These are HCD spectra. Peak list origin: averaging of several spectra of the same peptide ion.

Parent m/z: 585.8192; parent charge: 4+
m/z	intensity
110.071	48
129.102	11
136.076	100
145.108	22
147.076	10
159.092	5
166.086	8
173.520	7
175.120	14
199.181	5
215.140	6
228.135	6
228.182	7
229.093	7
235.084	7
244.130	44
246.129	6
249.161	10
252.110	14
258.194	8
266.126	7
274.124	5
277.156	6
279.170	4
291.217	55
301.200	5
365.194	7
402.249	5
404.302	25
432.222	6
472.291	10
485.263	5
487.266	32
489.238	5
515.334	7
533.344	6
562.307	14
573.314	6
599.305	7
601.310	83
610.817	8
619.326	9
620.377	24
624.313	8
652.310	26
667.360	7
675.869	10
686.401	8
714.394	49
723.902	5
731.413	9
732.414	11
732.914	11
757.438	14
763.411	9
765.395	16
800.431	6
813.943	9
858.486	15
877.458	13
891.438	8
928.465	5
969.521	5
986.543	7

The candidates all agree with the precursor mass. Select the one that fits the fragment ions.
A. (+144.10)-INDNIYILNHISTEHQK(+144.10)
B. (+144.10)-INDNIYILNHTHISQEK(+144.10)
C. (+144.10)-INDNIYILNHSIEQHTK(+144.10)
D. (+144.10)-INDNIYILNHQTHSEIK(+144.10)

Answer: D

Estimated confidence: very strong
Fragment matches:
* 291.217 = y1
* 404.302 = y2
* 533.344 = y3
* 620.377 = y4
* 757.438 = y5
* 858.486 = y6
* 986.543 = y7
* 562.307 = y8++
* 619.326 = y9++
* 675.869 = y10++
* 732.414 = y11++
* 813.943 = y12++
* 258.194 = b1
* 487.266 = b3
* 601.310 = b4
* 714.394 = b5
* 877.458 = b6
* 515.334 = y3-H2O
* 969.521 = y7-NH3
* 485.263 = y7-NH3++
* 610.817 = y9-NH3++
* 667.360 = y10-NH3++
* 723.902 = y11-NH3++
* 573.314 = a4
* 686.401 = a5
* 228.135 = internal NI
* 249.161 = internal IY-CO
* 252.110 = internal NH
* 266.126 = internal HQ
* 277.156 = internal IY
* 365.194 = internal LNH
* 110.071 = imm. H
* 136.076 = imm. Y
* 145.108 = intact tag
* 732.914 = y11++ 13C